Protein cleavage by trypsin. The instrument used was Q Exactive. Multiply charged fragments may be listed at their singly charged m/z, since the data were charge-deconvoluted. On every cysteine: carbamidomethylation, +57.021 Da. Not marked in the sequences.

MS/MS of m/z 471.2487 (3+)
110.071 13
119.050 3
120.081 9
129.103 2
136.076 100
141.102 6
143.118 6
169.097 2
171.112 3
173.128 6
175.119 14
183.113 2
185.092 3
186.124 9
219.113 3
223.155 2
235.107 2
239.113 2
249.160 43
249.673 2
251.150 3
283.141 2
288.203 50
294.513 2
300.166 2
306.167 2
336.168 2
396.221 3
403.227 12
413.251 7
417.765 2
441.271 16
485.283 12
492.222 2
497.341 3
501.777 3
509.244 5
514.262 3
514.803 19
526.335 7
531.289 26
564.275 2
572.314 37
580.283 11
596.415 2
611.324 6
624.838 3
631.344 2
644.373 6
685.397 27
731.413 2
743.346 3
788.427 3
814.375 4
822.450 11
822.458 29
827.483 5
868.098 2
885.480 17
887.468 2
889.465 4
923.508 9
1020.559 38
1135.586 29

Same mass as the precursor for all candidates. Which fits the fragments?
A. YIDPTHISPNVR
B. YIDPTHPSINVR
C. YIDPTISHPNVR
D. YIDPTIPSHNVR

A. How many b and y ions match? 9 for A, 7 for B, 7 for C and 7 for D.

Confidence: 0.99
Peak annotations:
- 136.076: immonium Y
- 249.160: a2
- 1020.559: y9
- 572.314: y5
- 822.458: y7
- 1135.586: y10
- 685.397: y6
- 175.119: y1
- 110.071: immonium H
- 485.283: y4
- 923.508: y8
- 185.092: internal SP
- 624.838: y11 2+
- 501.777: y9-H2O 2+
- 251.150: internal HI
- 239.113: internal TH
- 223.155: internal HI-CO
- 336.168: internal PTH